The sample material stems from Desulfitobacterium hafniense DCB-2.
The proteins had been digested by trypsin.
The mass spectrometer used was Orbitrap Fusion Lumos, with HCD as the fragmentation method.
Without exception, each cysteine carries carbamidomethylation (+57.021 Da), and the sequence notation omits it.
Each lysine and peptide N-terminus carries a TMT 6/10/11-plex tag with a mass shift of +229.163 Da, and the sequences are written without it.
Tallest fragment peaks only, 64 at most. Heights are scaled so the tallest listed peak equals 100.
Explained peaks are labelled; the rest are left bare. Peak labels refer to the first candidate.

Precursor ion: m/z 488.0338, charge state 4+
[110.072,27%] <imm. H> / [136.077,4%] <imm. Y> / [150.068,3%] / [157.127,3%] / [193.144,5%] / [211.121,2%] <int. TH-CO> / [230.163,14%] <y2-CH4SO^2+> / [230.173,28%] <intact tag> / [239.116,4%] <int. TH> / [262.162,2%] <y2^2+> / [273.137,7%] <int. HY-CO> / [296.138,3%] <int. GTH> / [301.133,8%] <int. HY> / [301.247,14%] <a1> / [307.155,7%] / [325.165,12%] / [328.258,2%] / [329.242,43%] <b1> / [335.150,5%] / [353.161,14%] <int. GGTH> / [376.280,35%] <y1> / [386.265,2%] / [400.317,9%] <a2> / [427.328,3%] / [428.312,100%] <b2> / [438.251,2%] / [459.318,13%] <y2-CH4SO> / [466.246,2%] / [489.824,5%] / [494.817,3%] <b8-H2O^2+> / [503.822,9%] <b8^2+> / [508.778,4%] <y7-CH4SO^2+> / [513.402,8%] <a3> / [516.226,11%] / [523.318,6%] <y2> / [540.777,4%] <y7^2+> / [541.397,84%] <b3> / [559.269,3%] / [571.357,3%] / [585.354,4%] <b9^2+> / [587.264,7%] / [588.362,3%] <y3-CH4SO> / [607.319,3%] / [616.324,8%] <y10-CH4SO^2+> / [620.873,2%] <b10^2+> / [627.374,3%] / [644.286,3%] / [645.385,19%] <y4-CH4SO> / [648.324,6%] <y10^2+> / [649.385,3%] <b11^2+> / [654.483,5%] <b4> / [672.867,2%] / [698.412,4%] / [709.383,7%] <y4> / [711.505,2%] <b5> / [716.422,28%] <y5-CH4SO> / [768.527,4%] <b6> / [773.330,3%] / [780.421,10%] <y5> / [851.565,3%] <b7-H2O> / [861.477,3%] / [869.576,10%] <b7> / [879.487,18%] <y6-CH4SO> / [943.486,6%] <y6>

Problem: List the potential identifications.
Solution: VVLIGGTHYAGEM[Oxidation]K [99%]

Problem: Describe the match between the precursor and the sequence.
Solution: The calculated value is m/z 488.0287, and the resulting error is +10.4 ppm.

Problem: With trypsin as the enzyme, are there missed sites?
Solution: None.